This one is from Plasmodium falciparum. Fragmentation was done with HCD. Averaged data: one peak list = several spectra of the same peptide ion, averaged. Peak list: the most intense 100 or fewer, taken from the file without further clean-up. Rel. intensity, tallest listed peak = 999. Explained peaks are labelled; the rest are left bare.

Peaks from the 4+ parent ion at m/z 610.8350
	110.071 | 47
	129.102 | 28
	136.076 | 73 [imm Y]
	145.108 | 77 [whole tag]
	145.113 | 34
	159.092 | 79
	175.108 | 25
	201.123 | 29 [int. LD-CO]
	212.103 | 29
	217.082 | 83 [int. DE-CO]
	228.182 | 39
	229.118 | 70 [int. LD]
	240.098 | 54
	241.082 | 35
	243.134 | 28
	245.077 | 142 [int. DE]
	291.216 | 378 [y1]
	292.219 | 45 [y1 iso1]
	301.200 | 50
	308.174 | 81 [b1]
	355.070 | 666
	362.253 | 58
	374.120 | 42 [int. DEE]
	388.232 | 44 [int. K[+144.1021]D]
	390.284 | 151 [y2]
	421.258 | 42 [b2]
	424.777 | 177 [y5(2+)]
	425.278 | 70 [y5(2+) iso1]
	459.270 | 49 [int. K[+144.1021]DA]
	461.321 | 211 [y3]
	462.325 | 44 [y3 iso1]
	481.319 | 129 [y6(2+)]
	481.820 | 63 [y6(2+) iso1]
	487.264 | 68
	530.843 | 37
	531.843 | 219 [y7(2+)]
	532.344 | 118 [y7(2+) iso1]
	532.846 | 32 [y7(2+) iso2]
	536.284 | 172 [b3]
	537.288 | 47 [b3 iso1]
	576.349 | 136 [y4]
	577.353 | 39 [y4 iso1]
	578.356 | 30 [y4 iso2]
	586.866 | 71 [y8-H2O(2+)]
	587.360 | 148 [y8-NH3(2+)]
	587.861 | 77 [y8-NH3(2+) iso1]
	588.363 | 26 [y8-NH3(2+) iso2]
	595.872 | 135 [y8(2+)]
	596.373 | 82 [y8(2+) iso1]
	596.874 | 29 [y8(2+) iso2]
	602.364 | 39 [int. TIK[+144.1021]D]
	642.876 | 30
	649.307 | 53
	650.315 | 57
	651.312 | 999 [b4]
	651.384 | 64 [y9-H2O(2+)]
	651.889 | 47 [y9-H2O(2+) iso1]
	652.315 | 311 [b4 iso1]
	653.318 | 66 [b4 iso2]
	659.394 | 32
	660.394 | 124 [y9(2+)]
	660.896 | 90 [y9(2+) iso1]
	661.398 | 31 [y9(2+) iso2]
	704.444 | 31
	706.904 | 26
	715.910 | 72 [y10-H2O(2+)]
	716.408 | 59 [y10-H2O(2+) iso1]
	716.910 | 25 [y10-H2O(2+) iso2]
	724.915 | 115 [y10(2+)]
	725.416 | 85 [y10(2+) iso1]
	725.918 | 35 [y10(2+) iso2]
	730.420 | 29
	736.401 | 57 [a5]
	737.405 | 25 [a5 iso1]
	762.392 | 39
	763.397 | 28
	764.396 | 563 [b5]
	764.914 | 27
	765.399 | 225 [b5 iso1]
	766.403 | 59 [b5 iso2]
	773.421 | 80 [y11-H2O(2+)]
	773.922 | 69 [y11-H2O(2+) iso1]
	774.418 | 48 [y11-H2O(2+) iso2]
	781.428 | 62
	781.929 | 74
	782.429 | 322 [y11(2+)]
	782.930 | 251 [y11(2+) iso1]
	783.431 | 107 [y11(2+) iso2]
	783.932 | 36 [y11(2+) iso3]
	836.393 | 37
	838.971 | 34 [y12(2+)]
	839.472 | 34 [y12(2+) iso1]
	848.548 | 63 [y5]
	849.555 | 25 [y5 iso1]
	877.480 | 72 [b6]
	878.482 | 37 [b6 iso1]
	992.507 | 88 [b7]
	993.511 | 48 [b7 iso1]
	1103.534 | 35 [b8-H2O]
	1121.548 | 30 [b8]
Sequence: [+144.1021]-YLDDLIDEEQTIK[+144.1021]DAVK[+144.1021]
ID confidence: confident, 99%
Calculated monoisotopic mass: 2439.3110 Da
Share of listed intensity explained: 81%
Bond coverage: 16 of 16